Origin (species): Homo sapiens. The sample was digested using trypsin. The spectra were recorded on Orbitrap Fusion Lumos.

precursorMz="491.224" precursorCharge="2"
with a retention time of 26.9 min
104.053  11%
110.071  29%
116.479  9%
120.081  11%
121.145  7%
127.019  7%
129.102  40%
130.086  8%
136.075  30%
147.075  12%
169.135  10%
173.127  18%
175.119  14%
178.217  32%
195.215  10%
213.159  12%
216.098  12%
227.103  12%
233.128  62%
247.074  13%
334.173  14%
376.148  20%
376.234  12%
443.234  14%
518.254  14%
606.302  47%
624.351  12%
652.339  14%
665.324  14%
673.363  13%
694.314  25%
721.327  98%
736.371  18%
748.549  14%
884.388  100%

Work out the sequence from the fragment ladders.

A precursor at m/z 491.224 with charge 2+ means a neutral mass of 980.433 Da.

y ladder, starting at 19.018 for water plus a proton, read from the C-terminus:
y1 175.119: +156.101 = R
y ion 443.234: +268.115 = a mass that would fit H + M
y ion 606.302: +163.068 = Y
y ion 721.327: +115.025 = D
y ion 884.388: +163.061 = Y
Going from the last y ion to the whole peptide (MH+): 97.05 = P

These steps get as far as PYDY[268.115 Da]R, leaving the gaps open.

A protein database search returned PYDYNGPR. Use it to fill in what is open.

268.115 Da is NGP, whose residues add up to 268.117.
The whole peptide comes to 980.435 Da, against 980.433 measured.

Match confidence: firm
Ion assignments:
175.119: y(1)
443.234: y(4)
606.302: y(5)
721.327: y(6)
884.388: y(7)
376.148: b(3)
233.128: a(2)
136.075: Y immonium